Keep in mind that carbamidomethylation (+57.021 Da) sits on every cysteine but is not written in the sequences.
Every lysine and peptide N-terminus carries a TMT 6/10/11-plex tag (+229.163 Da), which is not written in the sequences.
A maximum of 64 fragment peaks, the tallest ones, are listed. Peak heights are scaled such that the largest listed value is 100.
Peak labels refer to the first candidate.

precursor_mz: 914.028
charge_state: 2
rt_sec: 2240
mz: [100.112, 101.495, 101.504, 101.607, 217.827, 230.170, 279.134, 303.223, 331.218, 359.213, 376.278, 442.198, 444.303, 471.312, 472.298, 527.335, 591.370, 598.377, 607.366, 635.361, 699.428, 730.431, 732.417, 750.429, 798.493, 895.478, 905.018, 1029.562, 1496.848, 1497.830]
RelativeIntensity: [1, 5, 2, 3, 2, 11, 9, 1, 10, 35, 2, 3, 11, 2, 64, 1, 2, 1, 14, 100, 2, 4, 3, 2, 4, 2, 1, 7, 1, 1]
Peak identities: whole tag (230.17), b1 (331.22), y7 (1029.56), y4 (730.43), b6 (798.49), b5 (699.43), y1 (376.28), y12 (1496.85), b4 (598.38), a1 (303.22), prec-H2O(2+) (905.02), b3 (527.34)
Match: TPVATVPAMPQEK [0.90]
Modifications: only the fixed ones
Chemical formula: C76[13C]8H141N17[15N]2O23S
Monoisotopic mass: 1826.0378 Da
Share of listed intensity explained: 15%

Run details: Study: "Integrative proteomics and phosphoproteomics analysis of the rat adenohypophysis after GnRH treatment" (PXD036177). The origin of the sample is Rattus norvegicus. Sample details: material: adenohypophysis; multiplexed conditions: negative control and GnRH (gonadorelin) treated. Digestion: trypsin. Spectra from Q Exactive HF, fragmentation method HCD.